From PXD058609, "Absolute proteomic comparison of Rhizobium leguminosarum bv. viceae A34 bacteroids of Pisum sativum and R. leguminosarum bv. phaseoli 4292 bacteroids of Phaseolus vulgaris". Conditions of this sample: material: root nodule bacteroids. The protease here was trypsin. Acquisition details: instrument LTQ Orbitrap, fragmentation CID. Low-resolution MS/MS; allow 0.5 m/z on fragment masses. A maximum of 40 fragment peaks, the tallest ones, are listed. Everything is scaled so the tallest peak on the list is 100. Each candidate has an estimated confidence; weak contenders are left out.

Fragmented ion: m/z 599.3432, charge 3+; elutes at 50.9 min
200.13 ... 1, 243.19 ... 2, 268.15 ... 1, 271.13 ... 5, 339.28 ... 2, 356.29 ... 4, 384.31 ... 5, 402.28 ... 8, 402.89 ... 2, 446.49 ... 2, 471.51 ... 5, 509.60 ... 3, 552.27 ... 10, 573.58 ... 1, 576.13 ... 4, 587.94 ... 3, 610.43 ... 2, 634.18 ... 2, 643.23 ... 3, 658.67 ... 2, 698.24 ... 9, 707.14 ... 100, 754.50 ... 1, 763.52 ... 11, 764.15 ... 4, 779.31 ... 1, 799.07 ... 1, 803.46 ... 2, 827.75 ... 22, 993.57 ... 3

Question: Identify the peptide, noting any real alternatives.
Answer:
1. AAGAIPGIKVDTGAKPMAK [0.99]

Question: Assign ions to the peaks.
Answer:
b4: 271.13
a5: 356.29
b5: 384.31
y8++: 402.28
y17+++: 552.27
y13++: 658.67
y14-H2O++ or y14-NH3++: 698.24
y14++: 707.14
y15++: 763.52
y8: 803.46
y17++: 827.75
b11: 993.57